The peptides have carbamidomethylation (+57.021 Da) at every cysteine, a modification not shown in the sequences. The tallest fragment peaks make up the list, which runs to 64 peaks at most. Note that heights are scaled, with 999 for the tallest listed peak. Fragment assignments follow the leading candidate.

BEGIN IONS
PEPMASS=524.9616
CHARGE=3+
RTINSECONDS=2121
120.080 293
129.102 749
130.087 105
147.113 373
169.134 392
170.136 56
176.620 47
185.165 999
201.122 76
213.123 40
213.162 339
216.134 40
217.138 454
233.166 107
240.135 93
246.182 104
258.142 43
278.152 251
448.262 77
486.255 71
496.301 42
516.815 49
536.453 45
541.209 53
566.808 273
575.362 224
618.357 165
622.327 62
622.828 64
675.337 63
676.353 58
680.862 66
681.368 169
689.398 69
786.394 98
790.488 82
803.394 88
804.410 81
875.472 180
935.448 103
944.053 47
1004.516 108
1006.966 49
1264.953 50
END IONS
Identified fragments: 147.113: y1 +K; 278.152: y2 +M; 448.262: y4 +AV; 618.357: y6 +GI; 689.398: y7 +A; 875.472: y9 +GE; 1004.516: y10 +E; 566.808: y11++ +K; 680.862: y13++ +VE; 213.162: b2 +VL; 129.102: y1-H2O; 130.087: y1-NH3; 622.327: y12-H2O++; 185.165: a2; 486.255: internal VEKE; 622.828: y12-H2O++ M+1
Possible peptides:
1. VLVEKEGEAGIAVMK, 0.99
Modified residues: none
Formula: C69H121N17O22S
Theoretical neutral mass: 1571.8593 Da
Explained intensity: 56%

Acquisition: Organism(s): Rattus norvegicus. Conditions of this sample: treatment: vehicle (DMSO); dose: 0 µM (1% DMSO); time: 24 h. Digested with trypsin. Tandem mass spectra were obtained on Q Exactive.